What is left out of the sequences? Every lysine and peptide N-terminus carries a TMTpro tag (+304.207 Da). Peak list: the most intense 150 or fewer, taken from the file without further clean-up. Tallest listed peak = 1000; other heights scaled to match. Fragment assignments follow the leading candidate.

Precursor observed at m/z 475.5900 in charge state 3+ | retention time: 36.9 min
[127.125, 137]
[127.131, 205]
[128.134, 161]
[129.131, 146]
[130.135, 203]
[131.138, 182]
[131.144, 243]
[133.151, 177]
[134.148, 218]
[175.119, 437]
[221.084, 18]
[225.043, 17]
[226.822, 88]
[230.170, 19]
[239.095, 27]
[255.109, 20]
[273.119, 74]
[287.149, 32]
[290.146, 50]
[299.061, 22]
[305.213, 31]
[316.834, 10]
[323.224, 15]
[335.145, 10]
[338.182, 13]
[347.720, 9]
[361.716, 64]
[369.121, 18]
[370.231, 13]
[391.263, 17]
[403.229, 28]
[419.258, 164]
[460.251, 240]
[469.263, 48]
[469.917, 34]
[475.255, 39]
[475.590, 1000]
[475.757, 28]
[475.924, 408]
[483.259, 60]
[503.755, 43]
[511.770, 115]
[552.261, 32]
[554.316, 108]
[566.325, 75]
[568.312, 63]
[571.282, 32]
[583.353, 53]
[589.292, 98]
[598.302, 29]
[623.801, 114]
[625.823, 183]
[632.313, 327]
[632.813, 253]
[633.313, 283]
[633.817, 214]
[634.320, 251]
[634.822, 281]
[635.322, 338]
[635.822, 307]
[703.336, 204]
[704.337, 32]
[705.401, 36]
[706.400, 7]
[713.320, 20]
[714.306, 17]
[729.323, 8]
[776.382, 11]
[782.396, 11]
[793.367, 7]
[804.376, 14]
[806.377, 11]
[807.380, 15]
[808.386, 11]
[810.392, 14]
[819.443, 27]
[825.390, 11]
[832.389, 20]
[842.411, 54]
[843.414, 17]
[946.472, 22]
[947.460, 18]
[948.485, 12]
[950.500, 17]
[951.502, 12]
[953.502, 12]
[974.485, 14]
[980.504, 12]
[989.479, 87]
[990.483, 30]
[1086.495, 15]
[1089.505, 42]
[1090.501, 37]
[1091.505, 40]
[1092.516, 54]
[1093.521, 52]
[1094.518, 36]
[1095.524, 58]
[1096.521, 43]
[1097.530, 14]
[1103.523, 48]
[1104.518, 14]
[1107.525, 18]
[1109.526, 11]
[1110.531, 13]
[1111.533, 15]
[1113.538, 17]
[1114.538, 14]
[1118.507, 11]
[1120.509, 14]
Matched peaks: 175.12 is y1 +R; 290.15 is y2 +D; 403.23 is y3 +I; 460.25 is y4 +G; 589.29 is y5 +E; 703.34 is y6 +N; 287.15 is y7³⁺ +R; 503.76 is y8²⁺ +F; 419.26 is b1 +N; 566.33 is b2 +F; 361.72 is b3²⁺ +R; 483.26 is b5²⁺ +NE; 511.77 is b6²⁺ +G; 568.31 is b7²⁺ +I; 625.82 is b8²⁺ +D; 273.12 is y2-NH3; 571.28 is y5-H2O; 842.41 is y7-NH3; 989.48 is y8-NH3; 705.40 is b3-NH3; 819.44 is b4-NH3; 948.49 is b5-NH3; 391.26 is a1; 469.92 is parent-NH3³⁺; 475.59 is parent³⁺; 305.21 is cleaved tag; 127.13 is tag reporter; 127.13 is tag reporter; 128.13 is tag reporter; 129.13 is tag reporter; 130.14 is tag reporter; 131.14 is tag reporter; 131.14 is tag reporter; 133.15 is tag reporter; 134.15 is tag reporter; 475.92 is parent³⁺+i; 704.34 is y6+i; 706.40 is b3-NH3+i; 843.41 is y7-NH3+i; 990.48 is y8-NH3+i
Candidates, best first:
1. NFRNEGIDR | 0.99
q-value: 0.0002; Protein match: Lysine--tRNA ligase (lysS, Q6MKP9); Residues: 263-271; Order taken from the database: none

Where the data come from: organism=Bdellovibrio bacteriovorus HD100. The sample: strain: HD100 and K-12 MG1655; material: cell pellet; genotype: wild type; medium: Ca/HEPES buffer. The proteins were cleaved with trypsin. Analysis was carried out on Orbitrap Fusion Lumos.